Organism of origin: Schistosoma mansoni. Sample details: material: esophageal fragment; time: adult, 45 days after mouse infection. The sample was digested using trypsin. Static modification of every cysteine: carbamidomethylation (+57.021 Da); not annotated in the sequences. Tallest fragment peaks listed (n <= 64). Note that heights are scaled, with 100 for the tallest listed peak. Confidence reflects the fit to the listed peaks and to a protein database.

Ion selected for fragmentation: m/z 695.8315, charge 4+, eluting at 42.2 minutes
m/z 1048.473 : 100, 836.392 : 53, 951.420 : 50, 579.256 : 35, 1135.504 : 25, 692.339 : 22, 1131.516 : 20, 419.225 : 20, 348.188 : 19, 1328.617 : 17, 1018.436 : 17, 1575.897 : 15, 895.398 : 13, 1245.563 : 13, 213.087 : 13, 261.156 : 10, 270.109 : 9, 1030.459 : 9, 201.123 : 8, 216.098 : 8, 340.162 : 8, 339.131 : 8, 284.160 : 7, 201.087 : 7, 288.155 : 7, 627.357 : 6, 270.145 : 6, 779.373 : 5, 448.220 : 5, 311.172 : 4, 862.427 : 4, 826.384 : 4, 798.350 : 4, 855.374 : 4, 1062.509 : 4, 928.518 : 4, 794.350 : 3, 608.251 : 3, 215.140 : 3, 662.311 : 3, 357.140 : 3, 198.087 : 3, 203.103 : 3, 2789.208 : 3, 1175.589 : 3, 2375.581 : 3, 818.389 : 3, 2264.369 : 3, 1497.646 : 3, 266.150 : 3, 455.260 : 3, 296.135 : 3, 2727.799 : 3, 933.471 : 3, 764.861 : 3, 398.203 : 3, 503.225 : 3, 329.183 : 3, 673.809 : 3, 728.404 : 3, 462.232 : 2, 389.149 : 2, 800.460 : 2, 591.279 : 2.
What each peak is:
ion	m/z
y3 +GGK	261.156
y4 +S	348.188
y5 +A	419.225
y6 +C	579.256
y7 +L	692.339
y8 +S	779.373
y9 +G	836.392
y10 +D	951.420
y11 +P	1048.473
y12 +S	1135.504
b2 +TT	203.103
b3 +H	340.162
b4 +Y	503.225
b7 +GHT	798.350
b8 +G	855.374
b9 +Y	1018.436
b10 +L	1131.516
b11 +N	1245.563
b12^2 +T	673.809
y9-18	818.389
y11-18	1030.459
b14-18^2	764.861
internal TV	201.123
internal PD	213.087
internal VSP-18	266.150
internal PDG	270.109
internal TVS-18	270.145
internal VSP	284.160
internal TVS	288.155
internal GHT	296.135
internal SPDG	357.140
internal GYLN	448.220
Peptide call: TTHYGHTGYLNTVTVSPDGSLCASGGK
Confidence: very high, 99%
Not ruled out: none found
Modifications: only the fixed ones
Formula: C118H182N34O42S
Calculated monoisotopic mass: 2779.2872 Da
Precursor error: +3.5 ppm
Share of listed intensity explained: 76%
Backbone bonds with an ion: 19 of 26
Measured neutral mass: 2779.297 Da
Stretches of unproven order: G5-T7, V13-V15, G25-K27
Apparently also in the isolation window: QSLEASLAETEGR [z=2] - b2 216.098, b3 329.183, y4 462.232, y6 662.311, y8 862.427, y10 1062.509, y11 1175.589